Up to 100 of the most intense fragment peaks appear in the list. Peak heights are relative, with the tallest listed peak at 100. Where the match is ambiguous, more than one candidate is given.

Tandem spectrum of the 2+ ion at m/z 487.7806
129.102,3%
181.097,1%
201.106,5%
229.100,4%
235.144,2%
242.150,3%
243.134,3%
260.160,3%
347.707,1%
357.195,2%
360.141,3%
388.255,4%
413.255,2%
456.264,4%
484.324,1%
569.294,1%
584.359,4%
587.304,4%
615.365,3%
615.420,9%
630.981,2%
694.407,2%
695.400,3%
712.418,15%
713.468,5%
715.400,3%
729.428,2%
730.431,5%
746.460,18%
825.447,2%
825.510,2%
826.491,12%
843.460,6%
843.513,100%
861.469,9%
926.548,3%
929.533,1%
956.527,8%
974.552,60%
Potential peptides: {"MPMKVKQL": 0.99}
Mods: none; Backbone bonds with an ion: 6 of 7; Species: Homo sapiens; Stretches of unproven order: K4-V5
Identified fragments: a2 at 201.11; b2 at 229.10; y2-H2O at 242.15; y2-NH3 at 243.13; y2 at 260.16; PMK internal at 357.20; b3 at 360.14; y3 at 388.26; PMKV internal at 456.26; KVKQ internal at 484.32; b5-H2O at 569.29; PMKVK internal at 584.36; b5 at 587.30; y5 at 615.42; PMKVKQ internal at 712.42; b6 at 715.40; y6-NH3 at 729.43; y6 at 746.46; b7-H2O at 825.45; y7-NH3 at 826.49; b7 at 843.46; y7 at 843.51; prec at 974.55

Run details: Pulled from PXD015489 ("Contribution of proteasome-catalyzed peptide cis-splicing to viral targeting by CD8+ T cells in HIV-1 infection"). The analysed material came from Homo sapiens. Sample conditions: strain: C8166; material: T cell line cells; treatment: uninfected; extract: HLA class I-bound peptides (W6/32 immunoprecipitation). Protease: none. The data come from Orbitrap Fusion Lumos.